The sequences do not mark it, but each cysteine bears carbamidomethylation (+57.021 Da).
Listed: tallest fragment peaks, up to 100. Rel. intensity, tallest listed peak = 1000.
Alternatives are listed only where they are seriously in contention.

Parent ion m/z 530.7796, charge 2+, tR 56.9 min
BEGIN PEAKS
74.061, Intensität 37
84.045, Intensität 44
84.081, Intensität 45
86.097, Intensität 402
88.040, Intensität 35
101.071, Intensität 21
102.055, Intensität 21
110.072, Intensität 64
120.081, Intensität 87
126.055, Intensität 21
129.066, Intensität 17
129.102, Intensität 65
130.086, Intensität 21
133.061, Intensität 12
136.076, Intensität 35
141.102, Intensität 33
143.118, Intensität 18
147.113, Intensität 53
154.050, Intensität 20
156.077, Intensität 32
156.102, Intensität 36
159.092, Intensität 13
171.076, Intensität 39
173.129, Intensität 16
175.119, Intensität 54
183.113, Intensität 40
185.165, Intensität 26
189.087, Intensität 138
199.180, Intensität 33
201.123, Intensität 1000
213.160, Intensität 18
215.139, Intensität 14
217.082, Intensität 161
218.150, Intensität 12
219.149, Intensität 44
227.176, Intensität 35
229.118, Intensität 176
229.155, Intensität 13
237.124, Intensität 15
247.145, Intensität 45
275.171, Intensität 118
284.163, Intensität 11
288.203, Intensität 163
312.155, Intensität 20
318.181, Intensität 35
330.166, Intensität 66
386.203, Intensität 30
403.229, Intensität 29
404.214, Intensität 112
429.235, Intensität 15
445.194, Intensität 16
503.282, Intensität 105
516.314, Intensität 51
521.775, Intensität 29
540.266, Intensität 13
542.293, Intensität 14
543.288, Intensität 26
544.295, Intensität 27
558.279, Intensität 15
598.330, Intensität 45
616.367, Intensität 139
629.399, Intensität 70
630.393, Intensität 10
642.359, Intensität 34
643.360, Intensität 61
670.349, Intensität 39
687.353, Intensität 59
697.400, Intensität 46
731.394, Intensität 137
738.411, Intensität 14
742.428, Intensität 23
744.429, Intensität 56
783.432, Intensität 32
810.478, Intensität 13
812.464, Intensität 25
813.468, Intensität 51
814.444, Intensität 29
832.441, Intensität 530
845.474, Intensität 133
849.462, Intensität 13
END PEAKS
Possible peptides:
1. N(deam)ITDLVEGAK (99%)
Modified residues: deamidation on N1; Formula: C45H77N11O18; Precursor error: -0.1 ppm; Explained intensity: 67%; Protein: Choline transporter-like protein 2 (SLC44A2, Q8IWA5); Residues: 200-209; Taxon: Homo sapiens; Observed mass: 1059.545 Da; Order taken from the database: N1-I2
Peaks accounted for: a2 (201.123) | y8 (832.441) | imm. L/I (86.097) | b2 (229.118) | internal TD (217.082) | y6 (616.367) | internal TD-CO (189.087) | y7 (731.394) | y3 (275.171) | y4 (404.214) | y5 (503.282) | b3 (330.166) | y1-H2O (129.102) | y1 (147.113) | imm. K-NH3 (84.081) | imm. E-H2O (84.045) | imm. T (74.061) | a1 (88.040) | y4-H2O (386.203) | p-H2O++ (521.775) | internal LV-CO (185.165) | internal GA-CO (101.071) | imm. E (102.055) | y1-NH3 (130.086) | b3-H2O (312.155) | internal LV (213.160) | internal GA (129.066) | b4 (445.194) | b5 (558.279) | internal TDLV (429.235) | internal IT (215.139) | b5-H2O (540.266) | y2 (218.150)

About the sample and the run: The origin of the sample is Homo sapiens. Sample conditions: material: lung tissue; clinical group: adjacent non-malignant lung tissue; method: nanoLC-MS/MS, Q Exactive Plus, data-dependent, label-free. Digestion was done with trypsin. Fragmentation used: HCD.